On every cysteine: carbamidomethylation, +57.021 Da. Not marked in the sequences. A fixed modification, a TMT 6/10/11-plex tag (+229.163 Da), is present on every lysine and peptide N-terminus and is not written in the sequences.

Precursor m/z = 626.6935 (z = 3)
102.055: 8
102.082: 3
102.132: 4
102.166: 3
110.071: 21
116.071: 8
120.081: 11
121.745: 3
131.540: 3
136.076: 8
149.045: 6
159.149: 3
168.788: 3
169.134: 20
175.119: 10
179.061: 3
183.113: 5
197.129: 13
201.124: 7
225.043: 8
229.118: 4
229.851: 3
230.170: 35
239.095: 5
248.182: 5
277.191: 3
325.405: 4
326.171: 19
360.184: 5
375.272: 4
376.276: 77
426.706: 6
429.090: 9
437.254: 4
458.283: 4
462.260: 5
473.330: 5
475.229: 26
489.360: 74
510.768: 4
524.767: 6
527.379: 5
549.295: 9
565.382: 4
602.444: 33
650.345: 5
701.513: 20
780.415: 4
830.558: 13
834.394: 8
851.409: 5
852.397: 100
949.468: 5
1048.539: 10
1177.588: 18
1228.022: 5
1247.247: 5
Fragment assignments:
376.28 y1+ +K
489.36 y2+ +I
602.44 y3+ +L
701.51 y4+ +V
830.56 y5+ +E
462.26 b2+ +TM
549.30 b3+ +S
650.35 b4+ +T
852.40 b6+ +SD
834.39 b6-H2O+
169.13 PV-CO internal
197.13 PV internal
201.12 VE-CO internal
229.12 VE internal
326.17 PVE internal
102.06 imm(E)
230.17 whole tag
Best match: TMSTSDPVEVLIK (99%)
Modifications: only the fixed ones
Monoisotopic mass: 1877.0585 Da
Source protein: Protein LYRIC (Mtdh, Q9Z1W6)
Residues: 491-503
Taxon: Rattus norvegicus
Neutral mass: 1877.059 Da
Residues the ladder does not order: T1-M2, S5-D6, P7-V8

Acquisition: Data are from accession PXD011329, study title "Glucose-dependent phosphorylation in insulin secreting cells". The biological source of the sample is Rattus norvegicus. Recorded for this sample: strain: INS-1E; material: cell lysate; medium: Krebs-Ringer bicarbonate HEPES buffer; multiplexed conditions: high glucose 16.7 mM and low glucose 2.5 mM at 5, 30 and 60 min. Enzyme: trypsin. Instrument used: LTQ Orbitrap Elite.